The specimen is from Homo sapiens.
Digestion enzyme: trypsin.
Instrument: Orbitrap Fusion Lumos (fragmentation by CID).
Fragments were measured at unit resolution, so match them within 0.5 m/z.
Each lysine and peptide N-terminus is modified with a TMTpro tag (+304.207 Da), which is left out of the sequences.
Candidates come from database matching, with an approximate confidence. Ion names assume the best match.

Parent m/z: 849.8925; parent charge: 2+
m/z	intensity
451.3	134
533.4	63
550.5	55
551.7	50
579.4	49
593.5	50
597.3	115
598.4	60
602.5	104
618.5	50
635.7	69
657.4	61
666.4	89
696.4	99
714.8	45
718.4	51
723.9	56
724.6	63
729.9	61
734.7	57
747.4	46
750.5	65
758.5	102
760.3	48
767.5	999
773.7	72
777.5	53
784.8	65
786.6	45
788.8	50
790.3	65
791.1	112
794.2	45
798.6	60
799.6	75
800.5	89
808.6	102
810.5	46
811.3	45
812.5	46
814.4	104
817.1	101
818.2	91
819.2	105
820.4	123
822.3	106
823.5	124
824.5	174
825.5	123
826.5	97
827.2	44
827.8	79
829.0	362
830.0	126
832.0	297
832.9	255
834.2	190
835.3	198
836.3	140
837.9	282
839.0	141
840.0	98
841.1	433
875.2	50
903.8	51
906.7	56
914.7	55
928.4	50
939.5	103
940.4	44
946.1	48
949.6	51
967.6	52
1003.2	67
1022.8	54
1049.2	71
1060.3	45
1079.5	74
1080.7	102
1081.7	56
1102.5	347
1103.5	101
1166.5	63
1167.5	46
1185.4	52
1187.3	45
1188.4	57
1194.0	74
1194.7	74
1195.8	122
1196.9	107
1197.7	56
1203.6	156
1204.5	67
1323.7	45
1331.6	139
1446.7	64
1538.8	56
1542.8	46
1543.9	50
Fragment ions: b2 (533.4), y5 (597.3), y5 M+1 (598.4), b3 (696.4), y6 (760.3), b4 (824.5), prec-H2O^2 (841.1), b5 (939.5), b5 M+1 (940.4), b6 (1102.5), b6 M+1 (1103.5), y9 (1166.5), y9 M+1 (1167.5), b7 (1203.6), b7 M+1 (1204.5), b8 (1331.6), b9 (1446.7)
Possible identities: {"DIYQDYTQDSF": "very likely"}
Modifications: only the fixed ones | Molecular formula: C70[13C]7H108N14[15N]2O27 | Monoisotopic mass: 1697.7745 Da | Mass error: -2.4 ppm | Bonds covered: 8 of 10 | Precursor neutral mass: 1697.770 Da | Termini: one end was not made by the enzyme